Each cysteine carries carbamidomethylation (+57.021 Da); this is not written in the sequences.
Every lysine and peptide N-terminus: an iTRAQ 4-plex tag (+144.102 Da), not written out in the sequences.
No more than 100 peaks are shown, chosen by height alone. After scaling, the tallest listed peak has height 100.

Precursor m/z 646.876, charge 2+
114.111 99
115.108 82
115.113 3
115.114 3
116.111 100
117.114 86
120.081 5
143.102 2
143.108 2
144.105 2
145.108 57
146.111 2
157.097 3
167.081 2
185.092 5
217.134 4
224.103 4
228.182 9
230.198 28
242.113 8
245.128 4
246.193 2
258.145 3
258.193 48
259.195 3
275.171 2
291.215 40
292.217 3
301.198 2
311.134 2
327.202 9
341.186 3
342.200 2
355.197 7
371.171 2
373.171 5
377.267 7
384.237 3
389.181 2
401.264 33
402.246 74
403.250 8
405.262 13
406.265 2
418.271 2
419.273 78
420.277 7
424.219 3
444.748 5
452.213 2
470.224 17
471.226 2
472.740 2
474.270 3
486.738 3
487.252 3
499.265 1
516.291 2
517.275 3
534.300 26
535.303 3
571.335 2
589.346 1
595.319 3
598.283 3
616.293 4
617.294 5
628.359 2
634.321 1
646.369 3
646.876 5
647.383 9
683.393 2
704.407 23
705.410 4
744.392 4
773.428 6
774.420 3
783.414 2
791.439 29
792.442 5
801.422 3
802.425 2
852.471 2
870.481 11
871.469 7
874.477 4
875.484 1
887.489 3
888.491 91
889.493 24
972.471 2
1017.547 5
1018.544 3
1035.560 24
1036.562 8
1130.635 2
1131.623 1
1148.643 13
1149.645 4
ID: LFPSGLDQK (confident)
Chemical formula: C54[13C]6H97N13[15N]2O16; Monoisotopic mass: 1291.7380 Da; Intensity explained: 90%; Protein: Calreticulin (Calr, P14211); Location: 112-120; Protein's organism: Mus musculus; Precursor neutral mass: 1291.737 Da; Order not shown by the fragments: G5-L6
Assigned peaks:
114.111	tag reporter
115.108	tag reporter
115.113	tag reporter
115.114	tag reporter
116.111	tag reporter
117.114	tag reporter
120.081	imm. F
145.108	tag ion
146.111	tag ion+i
157.097	internal PS-CO
167.081	internal PS-H2O
185.092	internal PS
217.134	internal FP-CO
224.103	internal PSG-H2O
230.198	a1
242.113	internal PSG
245.128	internal FP
258.145	internal SGL
258.193	b1
259.195	b1+i
291.215	y1
292.217	y1+i
355.197	internal PSGL
373.171	internal SGLD
377.267	a2
389.181	internal FPSG
401.264	y2-H2O
402.246	y2-NH3
403.250	y2-NH3+i
405.262	b2
406.265	b2+i
419.273	y2
420.277	y2+i
444.748	y7(2+)
470.224	internal PSGLD
471.226	internal PSGLD+i
516.291	y3-H2O
517.275	y3-NH3
534.300	y3
535.303	y3+i
571.335	b4-H2O
589.346	b4
598.283	internal PSGLDQ
628.359	b5-H2O
646.876	p(2+)
704.407	y5
705.410	y5+i
773.428	y6-H2O
791.439	y6
792.442	y6+i
870.481	y7-H2O
871.469	y7-NH3
874.477	b7
875.484	b7+i
888.491	y7
889.493	y7+i
1017.547	y8-H2O
1018.544	y8-H2O+i
1035.560	y8
1036.562	y8+i

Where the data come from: organism=Mus musculus. The sample: material: sperm; itraq mix: Cmtm4 knockout and wild type. Protein digestion was performed with trypsin. The mass spectrometer used for acquisition was Q Exactive.